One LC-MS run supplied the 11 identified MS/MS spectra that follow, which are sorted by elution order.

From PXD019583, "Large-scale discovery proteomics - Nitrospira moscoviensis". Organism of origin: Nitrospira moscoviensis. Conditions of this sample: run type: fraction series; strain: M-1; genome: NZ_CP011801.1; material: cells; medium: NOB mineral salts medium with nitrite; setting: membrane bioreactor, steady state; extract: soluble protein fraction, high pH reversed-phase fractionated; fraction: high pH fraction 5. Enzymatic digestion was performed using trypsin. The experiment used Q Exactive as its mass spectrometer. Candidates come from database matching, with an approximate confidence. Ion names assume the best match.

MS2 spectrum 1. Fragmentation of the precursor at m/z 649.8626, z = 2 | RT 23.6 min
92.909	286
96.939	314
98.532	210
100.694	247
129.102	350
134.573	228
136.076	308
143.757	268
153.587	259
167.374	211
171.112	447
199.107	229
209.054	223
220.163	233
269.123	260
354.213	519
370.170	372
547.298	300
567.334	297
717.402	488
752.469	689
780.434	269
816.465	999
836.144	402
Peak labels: 129.102 is y1-H2O, 171.112 is a2, 199.107 is b2, 269.123 is internal PGN, 370.170 is b4, 547.298 is y4, 717.402 is y6, 752.469 is y7-CH4SO, 816.465 is y7
Leading candidate: TPGNIVAVRPM(ox)K (confidence 0.90)

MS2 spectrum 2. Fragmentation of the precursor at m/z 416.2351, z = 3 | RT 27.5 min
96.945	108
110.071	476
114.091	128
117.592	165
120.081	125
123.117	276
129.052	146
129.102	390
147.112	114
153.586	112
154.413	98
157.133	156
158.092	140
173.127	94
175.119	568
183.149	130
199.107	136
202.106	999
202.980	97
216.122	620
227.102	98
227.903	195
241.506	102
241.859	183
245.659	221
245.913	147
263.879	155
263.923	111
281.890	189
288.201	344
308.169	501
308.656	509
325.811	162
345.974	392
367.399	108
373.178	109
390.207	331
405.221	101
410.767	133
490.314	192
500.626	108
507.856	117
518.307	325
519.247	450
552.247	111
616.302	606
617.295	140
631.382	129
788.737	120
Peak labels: 110.071 is imm H, 158.092 is y1-NH3, 175.119 is y1, 308.169 is b3, 308.656 is y5 2+, 373.178 is y3-NH3, 390.207 is y3, 405.221 is b4, 490.314 is a5, 518.307 is b5, 519.247 is y4, 616.302 is y5, 631.382 is b6
Leading candidate: LGHPLIPEQSR (confidence 0.99)

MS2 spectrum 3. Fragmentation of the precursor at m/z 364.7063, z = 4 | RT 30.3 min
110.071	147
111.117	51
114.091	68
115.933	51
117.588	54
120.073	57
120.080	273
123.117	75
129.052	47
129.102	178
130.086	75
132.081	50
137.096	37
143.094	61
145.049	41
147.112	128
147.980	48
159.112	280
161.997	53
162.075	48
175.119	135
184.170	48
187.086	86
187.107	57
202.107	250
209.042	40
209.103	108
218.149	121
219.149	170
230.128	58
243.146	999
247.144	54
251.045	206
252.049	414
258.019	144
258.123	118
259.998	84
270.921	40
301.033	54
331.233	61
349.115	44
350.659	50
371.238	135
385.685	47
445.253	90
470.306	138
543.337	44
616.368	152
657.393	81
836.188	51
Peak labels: 110.071 is imm H, 129.102 is y1-H2O, 130.086 is y1-NH3, 147.112 is y1, 209.103 is b2, 218.149 is y2, 331.233 is y3, 350.659 is b6 2+
Leading candidate: AHPHEQIQAILAK (confidence 0.90)

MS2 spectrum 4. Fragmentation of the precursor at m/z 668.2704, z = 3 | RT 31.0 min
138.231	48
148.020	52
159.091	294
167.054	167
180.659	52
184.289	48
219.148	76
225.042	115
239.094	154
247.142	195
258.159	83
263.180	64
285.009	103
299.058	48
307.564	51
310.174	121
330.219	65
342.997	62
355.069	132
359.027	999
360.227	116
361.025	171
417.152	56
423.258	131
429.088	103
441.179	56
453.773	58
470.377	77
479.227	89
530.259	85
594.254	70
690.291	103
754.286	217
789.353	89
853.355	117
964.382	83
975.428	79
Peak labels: 159.091 is imm W, 479.227 is y4, 530.259 is y5-CH4SO, 594.254 is y5, 690.291 is y6-CH4SO, 754.286 is y6, 789.353 is y7-CH4SO, 853.355 is y7, 964.382 is b8, 975.428 is y8-CH4SO
Leading candidate: C(cam)KGC(cam)AQC(cam)VWVC(cam)DNM(ox)AK (confidence 0.90)

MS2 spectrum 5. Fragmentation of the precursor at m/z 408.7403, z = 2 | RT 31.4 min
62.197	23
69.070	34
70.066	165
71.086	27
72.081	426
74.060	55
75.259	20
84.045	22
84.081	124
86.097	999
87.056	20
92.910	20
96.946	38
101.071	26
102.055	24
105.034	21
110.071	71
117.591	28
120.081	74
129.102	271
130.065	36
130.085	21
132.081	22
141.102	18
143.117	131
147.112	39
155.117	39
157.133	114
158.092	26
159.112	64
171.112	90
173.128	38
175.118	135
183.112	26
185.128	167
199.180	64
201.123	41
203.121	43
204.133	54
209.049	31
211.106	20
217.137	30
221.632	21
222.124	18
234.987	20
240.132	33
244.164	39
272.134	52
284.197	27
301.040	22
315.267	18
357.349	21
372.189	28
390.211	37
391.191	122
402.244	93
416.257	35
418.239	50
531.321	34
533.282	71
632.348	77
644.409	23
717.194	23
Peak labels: 72.081 is imm V, 86.097 is imm L/I, 87.056 is imm N, 143.117 is internal AV-CO, 157.133 is a2, 158.092 is y1-NH3, 171.112 is internal AV, 175.118 is y1, 185.128 is b2, 272.134 is y2-NH3, 284.197 is b3, 402.244 is y3, 533.282 is y4, 632.348 is y5
Leading candidate: LAVMINR (confidence 0.90)

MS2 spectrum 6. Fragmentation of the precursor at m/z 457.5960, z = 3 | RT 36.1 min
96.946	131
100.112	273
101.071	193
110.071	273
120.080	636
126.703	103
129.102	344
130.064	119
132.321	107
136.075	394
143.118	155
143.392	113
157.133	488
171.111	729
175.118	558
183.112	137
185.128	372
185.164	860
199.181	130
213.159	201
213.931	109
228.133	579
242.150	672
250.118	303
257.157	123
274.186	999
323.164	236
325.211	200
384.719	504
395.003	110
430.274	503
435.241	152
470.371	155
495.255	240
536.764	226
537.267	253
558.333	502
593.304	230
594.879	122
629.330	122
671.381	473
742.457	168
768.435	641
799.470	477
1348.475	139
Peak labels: 136.075 is imm Y, 175.118 is y1, 185.164 is a2, 213.159 is b2, 257.157 is y2-NH3, 274.186 is y2, 384.719 is y7 2+, 495.255 is internal PPGKD, 671.381 is y6, 768.435 is y7
Leading candidate: VLLNYPPGKDVR (confidence 0.90)

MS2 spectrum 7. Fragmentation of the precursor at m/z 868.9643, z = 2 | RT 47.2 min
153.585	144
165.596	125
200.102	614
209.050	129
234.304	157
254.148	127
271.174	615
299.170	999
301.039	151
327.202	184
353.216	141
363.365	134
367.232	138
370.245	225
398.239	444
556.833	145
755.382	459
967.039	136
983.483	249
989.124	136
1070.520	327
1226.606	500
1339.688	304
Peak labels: 200.102 is b3, 271.174 is a4, 299.170 is b4, 327.202 is internal GAVV, 370.245 is a5, 398.239 is b5, 755.382 is y7, 983.483 is y9, 1070.520 is y10, 1226.606 is y12, 1339.688 is y13
Leading candidate: AGAVVLGVSLDGQASHQK (confidence 0.90)

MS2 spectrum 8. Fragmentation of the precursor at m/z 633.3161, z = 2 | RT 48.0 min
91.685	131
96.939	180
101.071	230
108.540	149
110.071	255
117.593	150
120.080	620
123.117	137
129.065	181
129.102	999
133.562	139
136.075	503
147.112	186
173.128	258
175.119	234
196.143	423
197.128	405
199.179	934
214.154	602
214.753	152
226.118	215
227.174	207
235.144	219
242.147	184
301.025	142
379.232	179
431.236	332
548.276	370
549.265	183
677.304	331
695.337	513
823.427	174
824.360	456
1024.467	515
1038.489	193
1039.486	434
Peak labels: 101.071 is a1, 120.080 is imm F, 175.119 is y1, 214.154 is a2, 242.147 is b2, 431.236 is y3, 677.304 is y5, 824.360 is y6
Leading candidate: QITVFMDQQR (confidence 0.99)

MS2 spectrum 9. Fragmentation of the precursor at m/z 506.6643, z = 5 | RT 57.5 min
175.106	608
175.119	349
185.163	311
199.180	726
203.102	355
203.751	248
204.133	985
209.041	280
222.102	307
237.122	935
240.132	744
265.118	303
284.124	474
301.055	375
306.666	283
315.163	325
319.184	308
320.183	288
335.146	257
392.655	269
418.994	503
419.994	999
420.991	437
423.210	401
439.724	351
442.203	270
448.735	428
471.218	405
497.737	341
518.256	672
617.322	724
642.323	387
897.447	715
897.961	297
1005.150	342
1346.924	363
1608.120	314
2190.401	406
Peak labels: 175.106 is a2, 203.102 is b2, 204.133 is y2, 284.124 is internal PAD, 315.163 is y3-H2O, 518.256 is y5, 617.322 is y6, 642.323 is y11 2+, 897.447 is y16 2+
Leading candidate: TTYLEKPADVKETWHLVNAEGK (confidence 0.90)

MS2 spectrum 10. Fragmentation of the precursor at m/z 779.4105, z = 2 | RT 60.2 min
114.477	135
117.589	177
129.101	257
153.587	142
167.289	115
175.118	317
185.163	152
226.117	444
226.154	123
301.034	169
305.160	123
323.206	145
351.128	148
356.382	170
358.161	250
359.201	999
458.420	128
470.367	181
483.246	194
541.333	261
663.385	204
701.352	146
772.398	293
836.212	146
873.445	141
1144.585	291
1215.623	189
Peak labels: 175.118 is y1, 226.117 is b3-H2O, 359.201 is y3, 701.352 is y7, 1144.585 is y12, 1215.623 is y13
Leading candidate: ATAVASALTAAGVDPSR (confidence 0.90)

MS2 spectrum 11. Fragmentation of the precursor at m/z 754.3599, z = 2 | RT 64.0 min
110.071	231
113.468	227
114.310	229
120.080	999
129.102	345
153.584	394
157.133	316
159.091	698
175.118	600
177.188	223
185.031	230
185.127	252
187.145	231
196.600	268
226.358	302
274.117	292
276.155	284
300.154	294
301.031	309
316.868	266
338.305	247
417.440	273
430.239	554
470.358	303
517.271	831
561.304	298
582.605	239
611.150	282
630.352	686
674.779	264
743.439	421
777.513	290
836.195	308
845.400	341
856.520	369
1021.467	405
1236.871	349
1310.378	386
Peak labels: 120.080 is imm F, 175.118 is y1, 430.239 is y4, 517.271 is y5, 630.352 is y6, 743.439 is y7, 856.520 is y8
Leading candidate: FDGDGC(cam)LLLSPASR (confidence 0.90)